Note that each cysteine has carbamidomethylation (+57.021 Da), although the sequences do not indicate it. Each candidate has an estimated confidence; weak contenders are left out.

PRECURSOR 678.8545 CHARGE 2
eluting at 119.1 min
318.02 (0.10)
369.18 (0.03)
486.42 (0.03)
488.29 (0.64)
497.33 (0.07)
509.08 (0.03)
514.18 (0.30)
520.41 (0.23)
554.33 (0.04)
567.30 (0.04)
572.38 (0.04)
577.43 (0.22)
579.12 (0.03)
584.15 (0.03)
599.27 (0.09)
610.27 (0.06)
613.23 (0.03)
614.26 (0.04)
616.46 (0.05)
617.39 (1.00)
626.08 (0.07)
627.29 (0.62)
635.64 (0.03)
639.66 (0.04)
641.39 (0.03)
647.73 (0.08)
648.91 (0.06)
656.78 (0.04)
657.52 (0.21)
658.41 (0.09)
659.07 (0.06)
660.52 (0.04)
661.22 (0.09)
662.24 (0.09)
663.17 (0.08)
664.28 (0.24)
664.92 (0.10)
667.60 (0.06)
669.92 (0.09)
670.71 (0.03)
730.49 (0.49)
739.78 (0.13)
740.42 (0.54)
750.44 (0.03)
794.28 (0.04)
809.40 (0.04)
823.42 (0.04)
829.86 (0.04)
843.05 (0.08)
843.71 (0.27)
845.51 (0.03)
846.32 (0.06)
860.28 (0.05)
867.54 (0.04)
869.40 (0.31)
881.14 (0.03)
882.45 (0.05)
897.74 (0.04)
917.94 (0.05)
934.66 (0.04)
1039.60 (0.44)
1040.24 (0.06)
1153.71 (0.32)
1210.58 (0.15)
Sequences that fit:
1. [+43.0058]-CNPVLLEPIMK [probable]
Modified residues: carbamylation on the N-terminus | Chemical formula: C59H101N15O17S2 | Calculated monoisotopic mass: 1355.6941 Da | Explained intensity: 66% | Bond coverage: 7 of 10 | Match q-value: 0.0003 | Measured neutral mass: 1355.694 Da | Residues whose order the peaks leave open: P3-V4, P8-M10
Ions assigned: 617.39 y5, 488.29 y4, 627.29 b5, 740.42 b6, 730.49 y6, 1039.60 y9, 1153.71 y10, 869.40 b7, 514.18 b4, 520.41 y9++, 577.43 y10++, 1210.58 b10, 318.02 b2, 669.92 precursor-H2O++, 599.27 a5 or y5-H2O, 497.33 b4-NH3, 610.27 b5-NH3

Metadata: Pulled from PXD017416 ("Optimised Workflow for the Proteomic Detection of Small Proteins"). Species sampled: Bacillus subtilis subsp. subtilis str. 168. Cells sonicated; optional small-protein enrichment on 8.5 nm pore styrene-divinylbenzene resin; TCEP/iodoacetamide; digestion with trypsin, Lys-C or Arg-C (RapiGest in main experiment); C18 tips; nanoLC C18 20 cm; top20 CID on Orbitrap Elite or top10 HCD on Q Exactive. Sample conditions: strain: 168 trp+; material: cells; extract: Lys-C digest; method: LTQ Orbitrap Elite, CID. Proteins were cut into peptides with trypsin. Ion dissociation was performed by CID. Fragment tolerance: 0.5 m/z.